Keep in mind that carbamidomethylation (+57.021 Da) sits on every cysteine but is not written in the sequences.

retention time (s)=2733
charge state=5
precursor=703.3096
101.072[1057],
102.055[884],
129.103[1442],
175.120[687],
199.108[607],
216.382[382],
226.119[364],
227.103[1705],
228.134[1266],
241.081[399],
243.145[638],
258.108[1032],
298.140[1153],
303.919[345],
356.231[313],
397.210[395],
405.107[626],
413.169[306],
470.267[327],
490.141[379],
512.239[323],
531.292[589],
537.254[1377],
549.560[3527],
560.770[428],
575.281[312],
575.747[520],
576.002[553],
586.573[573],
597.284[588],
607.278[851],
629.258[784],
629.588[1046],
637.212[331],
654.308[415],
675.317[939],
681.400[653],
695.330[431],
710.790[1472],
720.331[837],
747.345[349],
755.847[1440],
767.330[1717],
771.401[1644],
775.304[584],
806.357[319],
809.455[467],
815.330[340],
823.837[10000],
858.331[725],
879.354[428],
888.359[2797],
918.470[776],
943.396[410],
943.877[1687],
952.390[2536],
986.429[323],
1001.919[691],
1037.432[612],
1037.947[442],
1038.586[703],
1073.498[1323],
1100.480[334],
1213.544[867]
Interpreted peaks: 175.120: y1 +R; 710.790: y11 2+; 775.304: y12 2+ +E; 823.837: y13 2+ +P; 549.560: y13 3+; 888.359: y14 2+ +E; 952.390: y15 2+ +Q; 1001.919: y16 2+ +V; 1037.432: y17 2+ +A; 767.330: y19 3+ +PE; 228.134: b2 +IN; 356.231: b3 +K; 681.400: b6 +PEV; 809.455: b7 +Q; 1213.544: b10 +CED; 607.278: b10 2+; 720.331: b12 2+ +PE; 755.847: b13 2+ +A; 815.330: y13-NH3 2+; 879.354: y14-H2O 2+; 943.396: y15-H2O 2+; 943.877: y15-NH3 2+; 199.108: internal-PE-CO; 227.103: internal-PE; 243.145: internal-NK; 258.108: internal-QE; 298.140: internal-PEA; 397.210: internal-PEAV; 405.107: internal-CED; 413.169: internal-DPEA; 654.308: internal-PEAVQE; 101.072: Q immonium; 102.055: E immonium
Match: INKPEVQCEDPEAVQEPESCSEHRAECER
Reliability: high
Next best: n/a
Mods: only the fixed ones
Elemental formula: C140H222N44O56S3
Calculated monoisotopic mass: 3511.5038 Da
Explained intensity: 69%
Bond coverage: 13 of 28
Taxon: Mus musculus
Observed mass: 3511.512 Da

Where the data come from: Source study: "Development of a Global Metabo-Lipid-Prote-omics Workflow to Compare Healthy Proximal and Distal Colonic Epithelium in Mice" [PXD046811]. Taxonomy: Mus musculus. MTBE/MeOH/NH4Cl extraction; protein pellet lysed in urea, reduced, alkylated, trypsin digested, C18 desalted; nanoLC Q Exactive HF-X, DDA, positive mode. The sample: genotype: wild type; health: healthy. Digestion protease: trypsin. MS instrument: Q Exactive HF-X | fragmentation: HCD.